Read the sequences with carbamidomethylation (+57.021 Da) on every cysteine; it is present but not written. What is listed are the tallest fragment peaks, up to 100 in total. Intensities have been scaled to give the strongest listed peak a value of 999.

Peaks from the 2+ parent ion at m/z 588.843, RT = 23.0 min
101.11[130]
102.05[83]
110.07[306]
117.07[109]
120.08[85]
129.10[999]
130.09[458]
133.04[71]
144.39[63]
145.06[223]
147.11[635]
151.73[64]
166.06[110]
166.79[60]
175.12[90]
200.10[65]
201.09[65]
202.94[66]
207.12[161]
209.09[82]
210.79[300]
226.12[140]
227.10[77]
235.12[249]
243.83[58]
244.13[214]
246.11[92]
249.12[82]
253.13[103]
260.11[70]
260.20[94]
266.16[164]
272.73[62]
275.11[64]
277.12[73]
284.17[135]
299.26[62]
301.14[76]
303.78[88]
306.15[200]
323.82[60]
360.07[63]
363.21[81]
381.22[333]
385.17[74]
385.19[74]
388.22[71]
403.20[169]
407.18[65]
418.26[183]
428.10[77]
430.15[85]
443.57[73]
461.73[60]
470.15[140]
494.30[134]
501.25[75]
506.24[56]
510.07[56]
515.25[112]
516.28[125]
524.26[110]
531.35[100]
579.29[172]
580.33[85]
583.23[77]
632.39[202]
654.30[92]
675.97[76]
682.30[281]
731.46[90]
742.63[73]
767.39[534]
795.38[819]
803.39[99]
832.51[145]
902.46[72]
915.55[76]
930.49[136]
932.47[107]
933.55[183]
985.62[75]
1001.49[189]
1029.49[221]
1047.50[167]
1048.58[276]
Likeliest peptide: KDTTVTIGTLK
Assignment confidence: 99%
Elemental formula: C51H93N13O18 | Monoisotopic mass: 1175.6762 Da | Share of listed intensity explained: 33% | Bonds covered: 9 of 10 | Protein: Melanotransferrin-like (LOC116303713, A0A6P8IS45) | Observed mass: 1175.671 Da | Order not fixed by the main ion series: G8-T9
Fragment matches: a1 101.11, y1-H2O 129.10, y1-NH3 130.09, y1 147.11, b2-H2O 226.12, b2-NH3 227.10, b2 244.13, y2 260.20, y4 418.26, y10-NH3++ 516.28, y5 531.35, precursor-NH3++ 580.33, y6 632.39, y7 731.46, y8 832.51, y9-H2O 915.55, y9 933.55, y10 1048.58

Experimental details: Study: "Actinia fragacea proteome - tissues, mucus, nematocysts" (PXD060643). The analysed material came from Actinia fragacea. Sample conditions: extract: SDT buffer protein extract, trypsin digest. Protein digestion was performed with trypsin. Instrument: Q Exactive HF (fragmentation by HCD).